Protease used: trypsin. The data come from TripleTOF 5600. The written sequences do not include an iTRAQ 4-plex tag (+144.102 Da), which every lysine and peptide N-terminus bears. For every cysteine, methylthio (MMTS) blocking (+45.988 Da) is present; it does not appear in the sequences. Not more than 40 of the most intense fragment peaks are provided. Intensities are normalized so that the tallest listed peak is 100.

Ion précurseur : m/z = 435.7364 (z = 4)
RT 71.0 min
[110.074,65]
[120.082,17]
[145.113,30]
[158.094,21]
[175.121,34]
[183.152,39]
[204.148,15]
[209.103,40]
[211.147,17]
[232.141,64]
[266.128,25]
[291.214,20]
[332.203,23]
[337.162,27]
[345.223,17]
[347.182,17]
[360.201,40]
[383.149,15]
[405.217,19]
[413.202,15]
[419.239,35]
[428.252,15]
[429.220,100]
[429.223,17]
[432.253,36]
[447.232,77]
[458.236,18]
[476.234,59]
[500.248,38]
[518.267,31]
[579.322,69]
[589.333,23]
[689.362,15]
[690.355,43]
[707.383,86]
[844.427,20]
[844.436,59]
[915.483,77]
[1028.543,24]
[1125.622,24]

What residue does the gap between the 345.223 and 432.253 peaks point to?
gap=87.030; residue=serine (S); residue mass=87.032

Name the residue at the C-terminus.
Residue: arginine (R).

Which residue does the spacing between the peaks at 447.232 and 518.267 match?
A gap of 71.035 fits alanine (A), residue mass 71.037.

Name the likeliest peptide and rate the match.
SQSAPPIAHQFSIGR
Confidence in the match: 99%
Other possibilities: none

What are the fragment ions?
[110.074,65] [imm(H)]
[120.082,17] [imm(F)]
[145.113,30] [n/a]
[158.094,21] [y1-NH3]
[175.121,34] [y1]
[183.152,39] [n/a]
[204.148,15] [a1]
[209.103,40] [int. AH]
[211.147,17] [n/a]
[232.141,64] [b1]
[266.128,25] [n/a]
[291.214,20] [n/a]
[332.203,23] [a2]
[337.162,27] [int. AHQ]
[345.223,17] [y3]
[347.182,17] [n/a]
[360.201,40] [b2]
[383.149,15] [n/a]
[405.217,19] [n/a]
[413.202,15] [n/a]
[419.239,35] [a3]
[428.252,15] [n/a]
[429.220,100] [n/a]
[429.223,17] [b3-H2O]
[432.253,36] [y4]
[447.232,77] [b3]
[458.236,18] [y8++]
[476.234,59] [n/a]
[500.248,38] [n/a]
[518.267,31] [b4]
[579.322,69] [y5]
[589.333,23] [n/a]
[689.362,15] [y6-H2O]
[690.355,43] [y6-NH3]
[707.383,86] [y6]
[844.427,20] [n/a]
[844.436,59] [y7]
[915.483,77] [y8]
[1028.543,24] [n/a]
[1125.622,24] [y10]